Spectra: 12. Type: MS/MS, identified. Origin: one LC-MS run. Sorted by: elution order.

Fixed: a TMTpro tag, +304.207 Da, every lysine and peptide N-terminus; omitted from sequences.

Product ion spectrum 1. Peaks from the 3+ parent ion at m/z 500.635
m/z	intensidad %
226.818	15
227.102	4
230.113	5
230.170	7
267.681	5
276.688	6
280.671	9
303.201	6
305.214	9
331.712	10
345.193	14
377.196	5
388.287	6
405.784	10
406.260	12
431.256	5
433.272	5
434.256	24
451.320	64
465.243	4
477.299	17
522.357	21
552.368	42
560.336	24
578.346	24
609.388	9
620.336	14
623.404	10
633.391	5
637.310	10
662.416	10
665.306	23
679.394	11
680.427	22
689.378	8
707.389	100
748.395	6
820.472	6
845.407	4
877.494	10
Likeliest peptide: TATELGATK
Confidence: almost certain
Modifications: only the fixed ones
Identified fragments:
y1	451.32
y2	552.37
y2^2	276.69
y3	623.40
y4	680.43
b1	406.26
b2	477.30
b3	578.35
b4	707.39
b5	820.47
b6	877.49
y2-H2O^2	267.68
y3-H2O^2	303.20
y4-H2O	662.42
y4-H2O^2	331.71
b3-H2O	560.34
b4-H2O	689.38
a4	679.39
internal GAT	230.11
intact tag	305.21

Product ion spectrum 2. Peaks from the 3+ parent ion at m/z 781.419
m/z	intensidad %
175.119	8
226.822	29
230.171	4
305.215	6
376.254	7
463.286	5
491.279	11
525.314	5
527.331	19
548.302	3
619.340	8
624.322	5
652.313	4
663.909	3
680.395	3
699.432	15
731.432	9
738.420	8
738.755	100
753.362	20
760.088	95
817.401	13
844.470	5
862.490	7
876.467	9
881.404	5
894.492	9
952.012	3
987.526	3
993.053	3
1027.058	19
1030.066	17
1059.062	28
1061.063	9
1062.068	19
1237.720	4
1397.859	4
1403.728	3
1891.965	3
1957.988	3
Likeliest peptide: ADGAM[Oxidation]DAGNM[Oxidation]LKPALAR
Confidence: highly likely
Modifications: oxidation on M5 and oxidation on M10
Identified fragments:
y1	175.12
y5	527.33
y11^2	731.43
b1	376.25
b2	491.28
b3	548.30
b4	619.34
b6	881.40
y11-CH4SO	1397.86
y11-CH4SO^2	699.43
b6-CH4SO	817.40
a2	463.29
precursor-CH4SO^3	760.09
intact tag	305.22

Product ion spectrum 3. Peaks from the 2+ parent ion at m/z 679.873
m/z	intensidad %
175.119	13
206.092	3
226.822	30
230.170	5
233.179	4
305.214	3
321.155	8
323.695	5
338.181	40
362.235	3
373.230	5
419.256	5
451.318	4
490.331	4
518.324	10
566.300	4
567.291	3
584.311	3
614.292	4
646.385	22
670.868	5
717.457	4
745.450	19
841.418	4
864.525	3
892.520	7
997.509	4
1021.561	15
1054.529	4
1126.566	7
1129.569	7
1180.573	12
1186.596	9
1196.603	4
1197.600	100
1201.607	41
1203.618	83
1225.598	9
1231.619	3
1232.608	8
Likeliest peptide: GGVQVFEYR
Confidence: almost certain
Modifications: only the fixed ones
Identified fragments:
y1	175.12
y2	338.18
y4	614.29
y6	841.42
y8	997.51
b1	362.24
b2	419.26
b3	518.32
b4	646.39
b5	745.45
b6	892.52
b7	1021.56
y2-NH3	321.16
a3	490.33
a5	717.46
a6	864.53
precursor-H2O^2	670.87
intact tag	305.21

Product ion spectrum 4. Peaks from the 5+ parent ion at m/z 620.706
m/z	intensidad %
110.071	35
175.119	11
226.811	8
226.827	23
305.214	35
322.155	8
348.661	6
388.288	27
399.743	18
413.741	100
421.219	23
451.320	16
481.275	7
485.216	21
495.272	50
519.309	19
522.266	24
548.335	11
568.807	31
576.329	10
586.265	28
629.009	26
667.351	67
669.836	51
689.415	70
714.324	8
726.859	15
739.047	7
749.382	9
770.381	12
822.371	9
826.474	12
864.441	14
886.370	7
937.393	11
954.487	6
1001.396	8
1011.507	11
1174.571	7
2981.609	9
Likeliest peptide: VDGLHYFSDNKDVDGDQTYM[Oxidation]R
Confidence: almost certain
Modifications: oxidation on M20
Identified fragments:
y1	175.12
y2	322.16
y3	485.22
y4	586.27
y5	714.32
y7	886.37
y8	1001.40
b2	519.31
b3	576.33
b4	689.42
b5	826.47
b5^2	413.74
b6^2	495.27
b7^2	568.81
b9^2	669.84
b10^2	726.86
b11^3	629.01
b12^3	667.35
y3-CH4SO	421.22
y4-CH4SO	522.27
y5-H2O^2	348.66
y7-CH4SO	822.37
a3	548.34
Imm-H	110.07
intact tag	305.21

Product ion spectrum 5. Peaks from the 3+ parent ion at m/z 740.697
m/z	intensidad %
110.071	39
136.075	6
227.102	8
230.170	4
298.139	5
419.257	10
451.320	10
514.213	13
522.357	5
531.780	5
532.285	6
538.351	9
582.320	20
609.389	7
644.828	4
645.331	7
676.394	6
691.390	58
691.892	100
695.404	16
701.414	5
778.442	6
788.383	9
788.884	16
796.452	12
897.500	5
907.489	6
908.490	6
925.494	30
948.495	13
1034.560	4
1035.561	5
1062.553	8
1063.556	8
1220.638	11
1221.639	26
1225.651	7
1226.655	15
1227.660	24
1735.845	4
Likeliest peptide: SGINMSMSDEYYSK
Confidence: highly likely
Modifications: only the fixed ones
Identified fragments:
y1	451.32
y2	538.35
y3	701.41
b4	676.39
Imm-Y	136.08
Another precursor seems to contribute: NYLTEHPEATDPRDYLQSAK/4 at m/z 739.89, with y2 522.36, b2 582.32, y3 609.39, b3 695.40, b4 796.45, b5 925.49, b6 1062.55

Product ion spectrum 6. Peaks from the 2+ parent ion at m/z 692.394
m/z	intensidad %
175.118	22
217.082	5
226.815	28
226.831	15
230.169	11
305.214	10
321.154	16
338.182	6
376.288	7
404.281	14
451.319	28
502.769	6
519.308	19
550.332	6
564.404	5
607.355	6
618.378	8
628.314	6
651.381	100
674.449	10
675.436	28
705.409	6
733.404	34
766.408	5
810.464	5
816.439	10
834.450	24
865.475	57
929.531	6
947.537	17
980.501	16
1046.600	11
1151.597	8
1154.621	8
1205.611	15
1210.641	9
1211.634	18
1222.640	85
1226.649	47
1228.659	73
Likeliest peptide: VDVDTLVYR
Confidence: almost certain
Modifications: only the fixed ones
Identified fragments:
y1	175.12
y2	338.18
y4	550.33
y5	651.38
y6	766.41
y7	865.48
y8	980.50
b1	404.28
b2	519.31
b3	618.38
b4	733.40
b5	834.45
b6	947.54
b7	1046.60
y2-NH3	321.15
b5-H2O	816.44
b6-H2O	929.53
a1	376.29
a4	705.41
internal DT	217.08
intact tag	305.21

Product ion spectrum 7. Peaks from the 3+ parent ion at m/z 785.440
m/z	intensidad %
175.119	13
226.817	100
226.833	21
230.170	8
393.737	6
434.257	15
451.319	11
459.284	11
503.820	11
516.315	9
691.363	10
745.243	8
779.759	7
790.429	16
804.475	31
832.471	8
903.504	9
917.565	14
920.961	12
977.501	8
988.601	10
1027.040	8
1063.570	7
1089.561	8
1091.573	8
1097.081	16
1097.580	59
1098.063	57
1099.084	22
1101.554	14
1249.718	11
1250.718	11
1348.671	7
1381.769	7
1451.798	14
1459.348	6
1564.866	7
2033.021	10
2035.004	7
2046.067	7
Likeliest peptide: EQEVLAMGADKVVNSR
Confidence: highly likely
Modifications: only the fixed ones
Identified fragments:
y1	175.12
y6^2	503.82
y9	1249.72
y11	1451.80
y12	1564.87
y13^2	832.47
b1	434.26
b3	691.36
b4	790.43
b5	903.50
b10	1348.67
precursor-NH3^3	779.76
y9 iso1	1250.72

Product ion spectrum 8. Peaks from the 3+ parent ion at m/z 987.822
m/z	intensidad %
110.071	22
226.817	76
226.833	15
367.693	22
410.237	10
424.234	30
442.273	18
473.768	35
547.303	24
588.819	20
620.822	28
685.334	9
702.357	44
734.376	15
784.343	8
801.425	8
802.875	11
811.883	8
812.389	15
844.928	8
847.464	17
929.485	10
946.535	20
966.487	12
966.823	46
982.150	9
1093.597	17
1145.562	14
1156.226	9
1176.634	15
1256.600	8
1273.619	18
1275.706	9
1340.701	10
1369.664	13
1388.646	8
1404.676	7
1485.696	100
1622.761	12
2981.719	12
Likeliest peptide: HYEIVFM[Oxidation]VHPDQSEQVPGMIER
Confidence: almost certain
Modifications: oxidation on M7
Identified fragments:
y6	702.36
y7	801.43
y8	929.49
y10	1145.56
y11	1273.62
y12	1388.65
y13	1485.70
y14	1622.76
y14^2	811.88
b1	442.27
b3	734.38
b3^2	367.69
b4	847.46
b4^2	424.23
b5	946.54
b5^2	473.77
b6	1093.60
b6^2	547.30
b7^2	620.82
b11^2	844.93
y6-NH3	685.33
y11-NH3	1256.60
y14-H2O^2	802.88
b7-CH4SO	1176.63
b8-CH4SO	1275.71
precursor-CH4SO^3	966.49
precursor-NH3^3	982.15
Imm-H	110.07

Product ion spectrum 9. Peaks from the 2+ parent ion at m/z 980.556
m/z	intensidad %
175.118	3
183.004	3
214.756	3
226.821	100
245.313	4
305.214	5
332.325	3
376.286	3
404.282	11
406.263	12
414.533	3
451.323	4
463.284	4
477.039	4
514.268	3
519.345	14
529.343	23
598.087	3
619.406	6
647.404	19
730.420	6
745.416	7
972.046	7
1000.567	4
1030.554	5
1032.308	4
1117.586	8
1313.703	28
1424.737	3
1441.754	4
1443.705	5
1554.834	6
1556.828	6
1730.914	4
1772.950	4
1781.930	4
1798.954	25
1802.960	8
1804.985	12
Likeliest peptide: TLQPVSGSEIDLQLR
Confidence: almost certain
Modifications: only the fixed ones
Identified fragments:
y1	175.12
y4	529.34
y9	1030.55
y10	1117.59
y12	1313.70
y13	1441.75
y14	1554.83
b1	406.26
b2	519.35
b3	647.40
y13-NH3	1424.74
a3	619.41
precursor-NH3^2	972.05
intact tag	305.21

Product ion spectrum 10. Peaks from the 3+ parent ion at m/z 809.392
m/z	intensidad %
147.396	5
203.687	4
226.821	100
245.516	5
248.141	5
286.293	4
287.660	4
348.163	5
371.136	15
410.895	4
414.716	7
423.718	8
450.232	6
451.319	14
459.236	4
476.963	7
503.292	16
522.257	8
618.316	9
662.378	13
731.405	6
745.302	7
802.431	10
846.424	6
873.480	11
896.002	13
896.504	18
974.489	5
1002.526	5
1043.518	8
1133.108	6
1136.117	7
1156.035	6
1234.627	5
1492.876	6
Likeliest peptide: YYNTAGSMMTEAAIDGGITR
Confidence: highly likely
Modifications: only the fixed ones
Identified fragments:
y5	503.29
y6	618.32
y7	731.41
y8	802.43
y9	873.48
y10	1002.53
y12	1234.63
b4	846.42
b6	974.49
b7-H2O	1043.52

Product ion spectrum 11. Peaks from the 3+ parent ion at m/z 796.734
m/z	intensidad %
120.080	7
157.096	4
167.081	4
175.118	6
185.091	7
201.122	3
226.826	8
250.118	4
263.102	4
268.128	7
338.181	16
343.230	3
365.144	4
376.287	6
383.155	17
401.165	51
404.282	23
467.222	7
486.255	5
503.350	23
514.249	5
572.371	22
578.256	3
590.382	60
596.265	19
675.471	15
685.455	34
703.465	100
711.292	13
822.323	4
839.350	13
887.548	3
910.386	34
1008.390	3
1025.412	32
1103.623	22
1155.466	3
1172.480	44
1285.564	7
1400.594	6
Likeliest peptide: VVSLPSTDIFDAQDEEYR
Confidence: almost certain
Modifications: only the fixed ones
Identified fragments:
y1	175.12
y2	338.18
y3	467.22
y4	596.27
y5	711.29
y6	839.35
y7	910.39
y8	1025.41
y9	1172.48
y10	1285.56
y11	1400.59
b1	404.28
b2	503.35
b3	590.38
b4	703.47
b6	887.55
b8	1103.62
y4-H2O	578.26
y6-NH3	822.32
y8-NH3	1008.39
b3-H2O	572.37
b4-H2O	685.46
a1	376.29
a4	675.47
internal PS-CO	157.10
internal PS-H2O	167.08
internal PS	185.09
internal SL	201.12
internal FD	263.10
internal PSTD	401.17
internal PSTDI	514.25
Imm-F	120.08

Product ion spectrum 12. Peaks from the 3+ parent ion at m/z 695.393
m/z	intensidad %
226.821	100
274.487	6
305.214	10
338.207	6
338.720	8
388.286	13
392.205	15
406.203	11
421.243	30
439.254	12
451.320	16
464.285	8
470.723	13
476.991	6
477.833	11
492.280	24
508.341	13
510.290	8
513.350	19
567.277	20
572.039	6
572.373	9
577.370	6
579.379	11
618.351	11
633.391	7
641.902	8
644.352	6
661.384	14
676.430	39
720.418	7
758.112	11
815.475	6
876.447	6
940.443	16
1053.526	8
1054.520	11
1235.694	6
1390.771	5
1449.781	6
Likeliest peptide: DM[Oxidation]PFELIEIPAGK
Confidence: almost certain
Modifications: oxidation on M2
Identified fragments:
y1	451.32
y2	508.34
y3	579.38
y4	676.43
y4^2	338.72
b2	567.28
b5	940.44
b6	1053.53
b5-CH4SO	876.45
intact tag	305.21

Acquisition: The proteins had been digested by trypsin. Instrument for these spectra: Orbitrap Fusion Lumos.